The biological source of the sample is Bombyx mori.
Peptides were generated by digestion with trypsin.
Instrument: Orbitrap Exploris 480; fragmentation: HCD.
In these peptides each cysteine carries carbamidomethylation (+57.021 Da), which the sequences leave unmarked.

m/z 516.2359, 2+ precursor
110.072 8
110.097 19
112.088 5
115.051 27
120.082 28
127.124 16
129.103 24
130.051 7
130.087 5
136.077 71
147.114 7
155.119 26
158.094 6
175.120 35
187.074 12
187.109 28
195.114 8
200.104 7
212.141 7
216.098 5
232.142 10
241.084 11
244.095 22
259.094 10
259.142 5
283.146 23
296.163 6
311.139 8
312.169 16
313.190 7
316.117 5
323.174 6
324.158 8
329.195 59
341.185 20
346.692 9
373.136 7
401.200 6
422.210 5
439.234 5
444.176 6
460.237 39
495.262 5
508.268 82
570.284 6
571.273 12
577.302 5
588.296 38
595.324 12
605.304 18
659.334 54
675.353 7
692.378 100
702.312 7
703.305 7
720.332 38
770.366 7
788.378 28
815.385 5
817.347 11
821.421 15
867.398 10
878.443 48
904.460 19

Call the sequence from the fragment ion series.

The precursor appears at m/z 516.2359 with charge 2+; its neutral mass is 1030.457 Da.

y series (read from the C-terminus; start 19.018, water plus a proton):
y1 175.120: +156.102 = R
y2 232.142: +57.022 = G
y3 329.195: +97.053 = P
y4 460.237: +131.042 = M
y5 588.296: +128.059 = Q
y6 659.334: +71.038 = A
y7 788.378: +129.044 = E
Going from the last y ion to the whole peptide (MH+): 243.09 = a gap, perhaps D + Q, or E + N, or G + W

b series, read from the N-terminus, starting from a proton (1.007):
b? 115.051: +114.044 = a gap consistent with N, or G + G
b? 244.095: +129.044 = E
b? 373.136: +129.041 = E
b? 444.176: +71.040 = A

Combined: <gap 114.044>EEAQMPGR. These steps give only the mass of each gap.

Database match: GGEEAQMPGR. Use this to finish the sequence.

The gap of 114.044 is GG, calculated 114.043.
Whole peptide: calculated 1030.450 Da, measured 1030.457.

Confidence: confident
Fragment assignments: 112.088 -> R-NH3 immonium; 115.051 -> b2; 158.094 -> y1-NH3; 175.120 -> y1; 216.098 -> a3; 232.142 -> y2; 244.095 -> b3; 312.169 -> y3-NH3; 316.117 -> int. GEE; 329.195 -> y3; 373.136 -> b4; 444.176 -> b5; 460.237 -> y4; 571.273 -> y5-NH3; 588.296 -> y5; 659.334 -> y6; 770.366 -> y7-H2O; 788.378 -> y7